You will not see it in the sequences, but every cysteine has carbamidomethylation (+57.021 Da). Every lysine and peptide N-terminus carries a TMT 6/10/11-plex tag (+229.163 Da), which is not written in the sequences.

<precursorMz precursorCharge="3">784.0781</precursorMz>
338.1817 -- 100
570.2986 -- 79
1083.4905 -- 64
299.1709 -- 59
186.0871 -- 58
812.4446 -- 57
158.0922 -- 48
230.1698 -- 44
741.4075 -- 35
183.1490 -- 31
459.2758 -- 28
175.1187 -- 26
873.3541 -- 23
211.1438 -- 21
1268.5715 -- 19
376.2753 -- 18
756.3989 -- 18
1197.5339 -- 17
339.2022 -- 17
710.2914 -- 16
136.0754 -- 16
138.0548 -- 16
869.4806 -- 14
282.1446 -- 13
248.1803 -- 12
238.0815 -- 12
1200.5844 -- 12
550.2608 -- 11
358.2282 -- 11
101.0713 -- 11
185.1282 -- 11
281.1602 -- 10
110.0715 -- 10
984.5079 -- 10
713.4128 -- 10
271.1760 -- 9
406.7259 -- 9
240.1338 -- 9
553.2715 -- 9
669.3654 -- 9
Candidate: QTPGQAPLQSEDLSVPGPGSR
Probability: 99%
Modifications: only the fixed ones
Calculated mass: 2349.2127 Da
Bond coverage: 11 of 20
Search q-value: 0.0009
Neutral mass: 2349.212 Da
Peak assignments:
338.1817 -- 100 n/a
570.2986 -- 79 y6+
1083.4905 -- 64 n/a
299.1709 -- 59 n/a
186.0871 -- 58 n/a
812.4446 -- 57 b6+
158.0922 -- 48 y1-NH3+
230.1698 -- 44 intact tag
741.4075 -- 35 b5+
183.1490 -- 31 n/a
459.2758 -- 28 b2+
175.1187 -- 26 y1+
873.3541 -- 23 n/a
211.1438 -- 21 n/a
1268.5715 -- 19 n/a
376.2753 -- 18 n/a
756.3989 -- 18 y8+
1197.5339 -- 17 n/a
339.2022 -- 17 int PLQ
710.2914 -- 16 n/a
136.0754 -- 16 n/a
138.0548 -- 16 n/a
869.4806 -- 14 y9+
282.1446 -- 13 n/a
248.1803 -- 12 n/a
238.0815 -- 12 n/a
1200.5844 -- 12 y12+
550.2608 -- 11 n/a
358.2282 -- 11 b1+
101.0713 -- 11 imm. Q
185.1282 -- 11 n/a
281.1602 -- 10 n/a
110.0715 -- 10 n/a
984.5079 -- 10 y10+
713.4128 -- 10 a5+
271.1760 -- 9 n/a
406.7259 -- 9 n/a
240.1338 -- 9 n/a
553.2715 -- 9 y6-NH3+
669.3654 -- 9 y7+

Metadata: The analysed material came from Mus musculus. For digestion, trypsin was used. These are HCD spectra acquired on Q Exactive.